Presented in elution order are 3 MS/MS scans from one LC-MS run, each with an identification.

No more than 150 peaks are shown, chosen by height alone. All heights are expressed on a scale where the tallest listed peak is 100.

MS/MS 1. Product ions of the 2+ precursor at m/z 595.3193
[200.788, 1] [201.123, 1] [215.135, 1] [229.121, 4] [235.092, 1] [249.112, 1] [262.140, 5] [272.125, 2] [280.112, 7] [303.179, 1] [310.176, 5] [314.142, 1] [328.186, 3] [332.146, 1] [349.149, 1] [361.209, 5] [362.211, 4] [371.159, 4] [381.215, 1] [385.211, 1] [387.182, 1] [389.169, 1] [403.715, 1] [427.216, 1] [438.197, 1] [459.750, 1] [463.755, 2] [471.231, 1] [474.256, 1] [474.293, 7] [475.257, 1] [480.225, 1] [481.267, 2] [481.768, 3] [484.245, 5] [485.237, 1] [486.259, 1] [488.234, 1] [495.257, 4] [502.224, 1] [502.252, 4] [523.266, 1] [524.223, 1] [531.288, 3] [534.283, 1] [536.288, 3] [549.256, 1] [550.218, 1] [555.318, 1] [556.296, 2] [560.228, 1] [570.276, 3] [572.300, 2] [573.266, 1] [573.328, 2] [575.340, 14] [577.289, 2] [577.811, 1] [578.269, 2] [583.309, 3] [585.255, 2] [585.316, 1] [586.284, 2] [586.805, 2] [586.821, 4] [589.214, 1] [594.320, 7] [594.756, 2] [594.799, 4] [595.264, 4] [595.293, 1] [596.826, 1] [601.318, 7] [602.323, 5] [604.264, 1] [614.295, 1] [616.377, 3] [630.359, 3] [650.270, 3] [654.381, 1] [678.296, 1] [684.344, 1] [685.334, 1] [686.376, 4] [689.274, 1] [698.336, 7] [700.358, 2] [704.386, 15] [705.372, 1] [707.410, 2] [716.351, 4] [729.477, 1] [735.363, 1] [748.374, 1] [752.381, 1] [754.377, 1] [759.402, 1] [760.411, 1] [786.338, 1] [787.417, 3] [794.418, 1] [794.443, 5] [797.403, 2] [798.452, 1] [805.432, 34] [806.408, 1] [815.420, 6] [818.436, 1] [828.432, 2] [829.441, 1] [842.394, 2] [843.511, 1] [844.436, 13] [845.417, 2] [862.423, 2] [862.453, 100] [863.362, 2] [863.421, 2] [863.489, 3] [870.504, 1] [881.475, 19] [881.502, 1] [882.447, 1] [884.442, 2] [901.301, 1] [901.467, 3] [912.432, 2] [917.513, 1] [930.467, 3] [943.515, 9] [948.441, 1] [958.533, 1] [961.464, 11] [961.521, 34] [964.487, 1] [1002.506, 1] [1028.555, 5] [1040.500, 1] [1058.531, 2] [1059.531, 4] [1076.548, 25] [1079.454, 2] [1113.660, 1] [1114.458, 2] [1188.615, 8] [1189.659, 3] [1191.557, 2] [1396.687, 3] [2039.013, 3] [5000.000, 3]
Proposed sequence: LDVGTETLVDK (confidence 99%)
Neutral mass: 1188.624 Da
Annotated peaks:
- a2, 201.123
- b2, 229.121
- y2, 262.140
- internal-DVG, 272.125
- b3-H2O, 310.176
- b3, 328.186
- internal-TET, 332.146
- y3, 361.209
- b4, 385.211
- internal-GTET, 389.169
- y4, 474.293
- y9(2+), 481.267
- y9(2+) isotope, 481.768
- b5, 486.259
- y5, 575.340
- parent-NH3(2+), 586.805
- y6-H2O, 686.376
- b7-H2O, 698.336
- y6, 704.386
- b7, 716.351
- y7-H2O, 787.417
- y7, 805.432
- y8-H2O, 844.436
- y8-NH3, 845.417
- y8, 862.453
- y9-H2O, 943.515
- y9, 961.521
- y10-H2O, 1058.531
- y10-NH3, 1059.531
- y10, 1076.548

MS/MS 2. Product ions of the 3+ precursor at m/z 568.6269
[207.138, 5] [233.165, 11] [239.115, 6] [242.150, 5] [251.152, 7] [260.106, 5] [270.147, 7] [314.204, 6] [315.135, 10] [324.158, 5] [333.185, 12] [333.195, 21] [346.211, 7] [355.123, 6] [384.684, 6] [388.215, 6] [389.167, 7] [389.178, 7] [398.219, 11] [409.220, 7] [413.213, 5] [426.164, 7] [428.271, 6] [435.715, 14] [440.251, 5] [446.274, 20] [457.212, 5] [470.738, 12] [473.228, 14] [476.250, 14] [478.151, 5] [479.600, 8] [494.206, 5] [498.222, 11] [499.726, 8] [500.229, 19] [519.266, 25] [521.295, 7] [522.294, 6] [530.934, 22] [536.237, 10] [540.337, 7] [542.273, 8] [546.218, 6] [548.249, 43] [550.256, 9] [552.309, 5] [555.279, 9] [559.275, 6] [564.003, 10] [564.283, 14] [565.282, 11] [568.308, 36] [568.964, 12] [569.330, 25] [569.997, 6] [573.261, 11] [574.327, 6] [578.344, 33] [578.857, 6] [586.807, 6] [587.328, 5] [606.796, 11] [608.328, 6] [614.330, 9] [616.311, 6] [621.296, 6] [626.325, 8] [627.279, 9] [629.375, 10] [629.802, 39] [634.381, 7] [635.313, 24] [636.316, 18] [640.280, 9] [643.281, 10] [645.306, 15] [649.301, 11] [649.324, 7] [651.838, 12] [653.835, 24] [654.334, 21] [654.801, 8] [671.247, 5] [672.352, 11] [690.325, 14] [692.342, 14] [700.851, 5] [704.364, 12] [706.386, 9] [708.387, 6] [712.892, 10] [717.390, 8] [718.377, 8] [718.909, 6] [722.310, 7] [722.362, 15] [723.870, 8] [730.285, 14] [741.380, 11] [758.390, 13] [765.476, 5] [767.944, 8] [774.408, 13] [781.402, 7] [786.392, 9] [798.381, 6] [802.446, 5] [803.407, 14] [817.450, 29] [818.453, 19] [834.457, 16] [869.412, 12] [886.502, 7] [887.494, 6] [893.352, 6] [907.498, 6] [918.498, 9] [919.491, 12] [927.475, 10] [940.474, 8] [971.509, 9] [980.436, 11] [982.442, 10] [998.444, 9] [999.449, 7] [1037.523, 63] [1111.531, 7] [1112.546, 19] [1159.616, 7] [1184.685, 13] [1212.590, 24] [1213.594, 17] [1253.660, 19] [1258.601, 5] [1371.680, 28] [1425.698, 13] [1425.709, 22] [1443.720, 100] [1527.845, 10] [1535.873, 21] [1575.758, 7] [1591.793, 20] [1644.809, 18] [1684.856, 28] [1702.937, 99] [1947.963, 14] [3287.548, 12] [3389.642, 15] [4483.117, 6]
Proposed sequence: LFHGHGHTLEEIWK (confidence 99%)
Neutral mass: 1702.859 Da
Annotated peaks:
- a2, 233.165
- y2, 333.195
- b7-H2O(2+), 384.684
- internal-HGHG, 389.167
- b3, 398.219
- y6(2+), 409.220
- y3, 446.274
- internal-TLEE, 473.228
- y13(3+), 530.934
- y10-H2O(2+), 616.311
- b11(2+), 629.802
- b6, 649.324
- y11(2+), 653.835
- y11(2+) isotope, 654.334
- y5, 704.364
- y12(2+), 722.362
- a7, 758.390
- b7, 786.392
- y6, 817.450
- y6 isotope, 818.453
- b8-H2O, 869.412
- y7, 918.498
- b10-H2O, 1111.531
- b11, 1258.601
- b12, 1371.680
- y12-H2O, 1425.698
- y12, 1443.720

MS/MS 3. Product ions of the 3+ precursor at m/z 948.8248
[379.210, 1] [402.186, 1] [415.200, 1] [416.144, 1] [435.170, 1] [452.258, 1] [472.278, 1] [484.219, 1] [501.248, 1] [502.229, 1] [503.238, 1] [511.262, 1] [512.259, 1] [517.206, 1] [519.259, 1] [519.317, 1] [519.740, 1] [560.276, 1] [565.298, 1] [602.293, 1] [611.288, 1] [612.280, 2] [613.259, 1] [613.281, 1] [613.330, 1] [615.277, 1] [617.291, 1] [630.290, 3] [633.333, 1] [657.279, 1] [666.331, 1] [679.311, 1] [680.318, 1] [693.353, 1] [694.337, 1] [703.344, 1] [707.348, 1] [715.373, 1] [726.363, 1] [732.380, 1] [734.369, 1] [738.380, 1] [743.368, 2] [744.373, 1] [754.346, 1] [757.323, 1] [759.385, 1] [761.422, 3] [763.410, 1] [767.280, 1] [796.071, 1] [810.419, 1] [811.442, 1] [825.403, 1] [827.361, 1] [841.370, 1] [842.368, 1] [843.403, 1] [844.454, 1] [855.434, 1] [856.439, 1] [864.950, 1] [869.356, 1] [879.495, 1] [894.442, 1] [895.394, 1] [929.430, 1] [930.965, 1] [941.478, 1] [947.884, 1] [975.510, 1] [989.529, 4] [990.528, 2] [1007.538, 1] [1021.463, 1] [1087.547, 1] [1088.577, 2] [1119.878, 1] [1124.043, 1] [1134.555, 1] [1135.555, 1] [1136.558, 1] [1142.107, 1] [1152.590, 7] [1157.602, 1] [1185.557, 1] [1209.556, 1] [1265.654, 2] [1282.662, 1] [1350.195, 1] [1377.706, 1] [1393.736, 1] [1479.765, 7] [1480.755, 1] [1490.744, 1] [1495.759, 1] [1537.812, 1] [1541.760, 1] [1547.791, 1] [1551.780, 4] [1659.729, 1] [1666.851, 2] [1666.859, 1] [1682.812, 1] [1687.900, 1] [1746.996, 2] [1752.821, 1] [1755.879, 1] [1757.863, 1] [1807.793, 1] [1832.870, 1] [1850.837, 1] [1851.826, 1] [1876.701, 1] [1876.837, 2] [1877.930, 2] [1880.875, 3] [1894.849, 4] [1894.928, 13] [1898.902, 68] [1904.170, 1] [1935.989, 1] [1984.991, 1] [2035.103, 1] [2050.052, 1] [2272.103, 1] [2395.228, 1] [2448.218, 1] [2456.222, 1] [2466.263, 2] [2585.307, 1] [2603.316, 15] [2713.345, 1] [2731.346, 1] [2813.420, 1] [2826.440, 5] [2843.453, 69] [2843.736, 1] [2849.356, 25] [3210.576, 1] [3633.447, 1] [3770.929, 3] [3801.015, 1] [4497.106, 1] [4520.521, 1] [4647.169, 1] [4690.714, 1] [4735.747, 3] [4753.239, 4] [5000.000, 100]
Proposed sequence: LQHANDMIDILIANGHIDSAEIAELK (confidence 90%)
Neutral mass: 2843.453 Da
Annotated peaks:
- b3, 379.210
- b9(2+), 519.740
- y11(2+), 613.330
- y12-NH3(2+), 633.333
- b6, 679.311
- y14(2+), 734.369
- b15(2+), 810.419
- y9, 975.510
- b9-NH3, 1021.463
- y10, 1088.577
- y12-NH3, 1265.654
- y12, 1282.662
- b12, 1377.706
- b18, 1984.991
- y19, 2035.103
- b21, 2272.103
- y22, 2395.228
- y23-H2O, 2448.218
- b23, 2456.222
- y23, 2466.263
- b24, 2585.307
- y24, 2603.316
- y25-H2O, 2713.345
- y25, 2731.346

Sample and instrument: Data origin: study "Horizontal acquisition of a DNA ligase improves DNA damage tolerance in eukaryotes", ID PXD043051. This one is from Adineta vaga. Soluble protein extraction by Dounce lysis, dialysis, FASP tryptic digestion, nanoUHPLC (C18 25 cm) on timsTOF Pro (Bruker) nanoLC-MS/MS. Recorded for this sample: material: whole animal soluble protein extract. Proteolysis: trypsin. Spectrometer: timsTOF Pro.